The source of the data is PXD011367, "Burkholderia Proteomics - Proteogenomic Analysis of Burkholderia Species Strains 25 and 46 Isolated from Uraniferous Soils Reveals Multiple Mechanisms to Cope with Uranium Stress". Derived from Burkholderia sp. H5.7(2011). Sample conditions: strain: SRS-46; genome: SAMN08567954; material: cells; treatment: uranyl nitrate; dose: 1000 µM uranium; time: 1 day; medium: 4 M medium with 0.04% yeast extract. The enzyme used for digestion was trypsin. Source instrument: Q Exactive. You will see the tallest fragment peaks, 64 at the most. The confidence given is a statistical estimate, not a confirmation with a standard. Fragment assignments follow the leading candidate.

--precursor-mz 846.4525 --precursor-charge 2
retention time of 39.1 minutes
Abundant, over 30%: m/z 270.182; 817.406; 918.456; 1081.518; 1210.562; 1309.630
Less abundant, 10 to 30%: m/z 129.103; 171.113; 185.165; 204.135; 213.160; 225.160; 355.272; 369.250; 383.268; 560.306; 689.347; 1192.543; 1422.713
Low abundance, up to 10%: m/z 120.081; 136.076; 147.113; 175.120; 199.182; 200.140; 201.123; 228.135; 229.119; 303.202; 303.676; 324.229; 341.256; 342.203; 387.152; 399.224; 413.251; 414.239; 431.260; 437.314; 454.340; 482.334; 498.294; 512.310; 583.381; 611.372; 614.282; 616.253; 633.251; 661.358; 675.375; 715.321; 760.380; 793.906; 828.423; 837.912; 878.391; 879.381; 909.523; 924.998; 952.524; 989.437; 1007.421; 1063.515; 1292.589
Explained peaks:
ion	m/z
y1	147.113
y2	204.135
y3	303.202
y4	431.260
y5	560.306
y6	689.347
y7	760.380
y8	817.406
y9	918.456
y10	1081.518
y11	1210.562
y12	1309.630
y13	1422.713
b2	171.113
b3	270.182
b4	383.268
b5	482.334
b6	611.372
y1-H2O	129.103
y4-H2O	413.251
y4-NH3	414.239
y10-H2O	1063.515
y11-H2O	1192.543
a4	355.272
a5	454.340
a6	583.381
internal VI-CO	185.165
internal QV-CO	200.140
internal VE-CO	201.123
internal VI	213.160
internal QV	228.135
internal VE	229.119
internal IVE	342.203
internal GVIV	369.250
internal EEQ	387.152
immonium Y	136.076
Peptide: IGVIVEYTGAEEQVGK
Match probability: 99%
Next best: none
Chemical formula: C75H122N18O26
Matched intensity: 83%
Bond coverage: 14 of 15
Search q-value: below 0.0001
Precursor neutral mass: 1690.890 Da
Order not fixed by the main ion series: I1-G2